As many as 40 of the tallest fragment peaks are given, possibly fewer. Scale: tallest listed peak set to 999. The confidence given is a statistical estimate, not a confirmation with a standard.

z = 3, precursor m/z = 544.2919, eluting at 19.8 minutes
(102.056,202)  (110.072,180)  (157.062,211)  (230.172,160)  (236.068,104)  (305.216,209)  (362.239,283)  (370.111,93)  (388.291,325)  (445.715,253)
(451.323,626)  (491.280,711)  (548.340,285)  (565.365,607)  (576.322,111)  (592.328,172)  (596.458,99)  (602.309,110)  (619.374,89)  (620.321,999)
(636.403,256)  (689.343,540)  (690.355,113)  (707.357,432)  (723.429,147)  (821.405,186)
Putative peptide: (tmtpro)-GEESNSSANK(tmtpro) (99%)
Chemical formula: C54[13C]14H113N15[15N]4O26
Calculated mass: 1629.8455 Da
Precursor mass error: +5.1 ppm
Share of listed intensity explained: 78%
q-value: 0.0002
Neutral mass: 1629.854 Da
Assignments: 451.32 y1; 565.37 y2; 636.40 y3; 723.43 y4; 362.24 b1; 491.28 b2; 620.32 b3; 707.36 b4; 821.41 b5; 548.34 y2-NH3; 619.37 y3-NH3; 602.31 b3-H2O; 689.34 b4-H2O; 592.33 a3; 102.06 imm E; 305.22 tag ion

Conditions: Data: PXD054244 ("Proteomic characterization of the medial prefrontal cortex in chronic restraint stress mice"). Sample from Mus musculus. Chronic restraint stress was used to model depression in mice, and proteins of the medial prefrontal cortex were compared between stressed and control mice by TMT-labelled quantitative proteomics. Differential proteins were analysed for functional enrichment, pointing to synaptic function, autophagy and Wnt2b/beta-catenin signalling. Conditions of this sample: material: medial prefrontal cortex. enzyme=trypsin. Data acquired on Orbitrap Fusion Lumos.